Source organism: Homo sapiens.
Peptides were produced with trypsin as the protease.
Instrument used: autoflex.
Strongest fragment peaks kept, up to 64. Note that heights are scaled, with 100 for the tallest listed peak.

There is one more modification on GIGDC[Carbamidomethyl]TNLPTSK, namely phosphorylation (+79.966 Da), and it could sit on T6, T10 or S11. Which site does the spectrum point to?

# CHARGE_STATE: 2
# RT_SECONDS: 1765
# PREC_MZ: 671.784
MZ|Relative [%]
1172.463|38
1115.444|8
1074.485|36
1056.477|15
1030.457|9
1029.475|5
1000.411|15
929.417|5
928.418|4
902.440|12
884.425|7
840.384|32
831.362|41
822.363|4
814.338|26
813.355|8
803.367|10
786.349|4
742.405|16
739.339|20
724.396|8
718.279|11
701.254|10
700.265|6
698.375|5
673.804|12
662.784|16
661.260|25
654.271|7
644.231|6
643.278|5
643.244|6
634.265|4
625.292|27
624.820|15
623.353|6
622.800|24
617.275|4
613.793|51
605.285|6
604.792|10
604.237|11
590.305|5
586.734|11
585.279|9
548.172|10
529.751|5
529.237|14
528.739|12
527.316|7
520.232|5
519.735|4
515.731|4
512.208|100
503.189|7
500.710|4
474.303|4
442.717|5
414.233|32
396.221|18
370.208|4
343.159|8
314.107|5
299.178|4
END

The site that agrees with y2 at 314.107 and b10 at 1029.475 is S11 and not T10. The assignment to S11 agrees with y4 at 512.208, y5 at 625.292 and b8 at 831.362, while the assignment to T6 does not. The modified site is S11, giving GIGDC[Carbamidomethyl]TNLPTS[Phospho]K.

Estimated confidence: 85%
Other candidates: GIGDC[Carbamidomethyl]TNLPT[Phospho]SK [15%]
Labelled peaks, taking the likeliest candidate:
314.11  y2
512.21  y4
625.29  y5
739.34  y6
840.38  y7
1000.41  y8
500.71  y8++
1115.44  y9
1172.46  y10
586.73  y10++
643.28  y11++
343.16  b4
503.19  b5
604.24  b6
718.28  b7
831.36  b8
928.42  b9
1029.48  b10
414.23  y4-H3PO4
527.32  y5-H3PO4
742.41  y7-H3PO4
822.36  y7-H2O
902.44  y8-H3PO4
1074.49  y10-H3PO4
634.27  y11-H2O++
700.27  b7-H2O
701.25  b7-NH3
813.36  b8-H2O
814.34  b8-NH3
803.37  a8
622.80  p-H3PO4++
662.78  p-H2O++